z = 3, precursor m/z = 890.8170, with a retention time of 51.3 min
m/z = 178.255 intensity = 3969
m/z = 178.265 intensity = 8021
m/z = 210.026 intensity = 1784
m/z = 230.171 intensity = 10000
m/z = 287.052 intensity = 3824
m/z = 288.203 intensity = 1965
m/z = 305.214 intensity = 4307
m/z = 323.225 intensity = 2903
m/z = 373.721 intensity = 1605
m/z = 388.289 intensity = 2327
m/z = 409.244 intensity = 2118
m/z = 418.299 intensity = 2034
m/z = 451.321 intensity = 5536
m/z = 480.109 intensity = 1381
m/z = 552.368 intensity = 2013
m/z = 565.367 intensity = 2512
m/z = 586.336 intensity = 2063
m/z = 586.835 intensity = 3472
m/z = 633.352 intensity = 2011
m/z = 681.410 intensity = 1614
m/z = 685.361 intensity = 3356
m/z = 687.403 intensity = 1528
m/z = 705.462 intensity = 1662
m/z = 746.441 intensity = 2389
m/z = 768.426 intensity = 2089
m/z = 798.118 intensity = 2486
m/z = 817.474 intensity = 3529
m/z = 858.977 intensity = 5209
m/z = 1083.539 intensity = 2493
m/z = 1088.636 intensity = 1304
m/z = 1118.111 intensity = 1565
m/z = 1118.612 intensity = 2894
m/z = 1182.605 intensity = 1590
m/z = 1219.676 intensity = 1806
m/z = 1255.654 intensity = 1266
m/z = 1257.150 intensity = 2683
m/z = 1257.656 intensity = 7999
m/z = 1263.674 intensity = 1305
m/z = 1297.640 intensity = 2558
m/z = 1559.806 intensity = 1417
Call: YDGK(+304.21)WEVDEMK(+304.21)ETK(+304.21) 99%
Mods: a TMTpro tag on K4, a TMTpro tag on K11 and a TMTpro tag on K14
Theoretical neutral mass: 2669.4192 Da
Precursor mass error: +3.7 ppm
Intensity explained: 27%
Cleavages seen: 9 of 13
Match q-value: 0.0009
Source protein: Calnexin (Canx, P35564)
Identified fragments:
y1: 451.321
y2: 552.368
y3: 681.410
y6^2: 687.403
y9^2: 858.977
y12^3: 798.118
b4: 768.426
b6: 1083.539
b7: 1182.605
b8: 1297.640
whole tag: 305.214

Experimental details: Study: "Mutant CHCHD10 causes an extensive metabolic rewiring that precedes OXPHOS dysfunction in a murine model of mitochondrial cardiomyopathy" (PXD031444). Material from Mus musculus was analysed. Sample conditions: material: heart. Digestion of the proteins employed trypsin. Instrument: Orbitrap Fusion Lumos (fragmentation by HCD).